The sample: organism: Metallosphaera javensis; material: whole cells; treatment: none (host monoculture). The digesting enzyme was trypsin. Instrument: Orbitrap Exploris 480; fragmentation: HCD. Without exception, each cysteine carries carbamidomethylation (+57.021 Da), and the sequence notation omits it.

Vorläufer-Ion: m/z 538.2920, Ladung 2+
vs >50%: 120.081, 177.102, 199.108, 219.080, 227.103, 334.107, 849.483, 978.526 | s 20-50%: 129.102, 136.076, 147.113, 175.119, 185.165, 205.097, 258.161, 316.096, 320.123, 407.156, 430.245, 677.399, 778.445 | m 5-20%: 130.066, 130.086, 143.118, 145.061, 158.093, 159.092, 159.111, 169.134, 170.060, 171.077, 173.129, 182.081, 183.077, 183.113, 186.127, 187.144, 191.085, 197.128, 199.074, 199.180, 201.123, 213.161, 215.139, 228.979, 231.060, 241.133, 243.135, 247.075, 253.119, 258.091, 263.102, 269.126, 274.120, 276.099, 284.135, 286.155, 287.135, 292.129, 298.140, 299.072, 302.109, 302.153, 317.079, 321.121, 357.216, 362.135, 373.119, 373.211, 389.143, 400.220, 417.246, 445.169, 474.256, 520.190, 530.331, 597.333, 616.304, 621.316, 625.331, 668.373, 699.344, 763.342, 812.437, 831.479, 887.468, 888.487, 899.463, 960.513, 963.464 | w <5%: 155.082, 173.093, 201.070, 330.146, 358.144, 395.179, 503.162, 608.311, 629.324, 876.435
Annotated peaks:
mz,ion
175.119,y1
417.246,y3
530.331,y4
677.399,y5
778.445,y6
849.483,y7
978.526,y8
227.103,b2
298.140,b3
158.093,y1-NH3
287.135,y2-NH3
400.220,y3-NH3
831.479,y7-H2O
960.513,y8-H2O
199.108,a2
120.081,imm. F
Match: PEATFIIER
Match confidence: 99%
Elemental formula: C49H78N12O15
Precursor error: -1.4 ppm
Backbone bonds with an ion: 7 of 8
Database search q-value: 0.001
Measured neutral mass: 1074.569 Da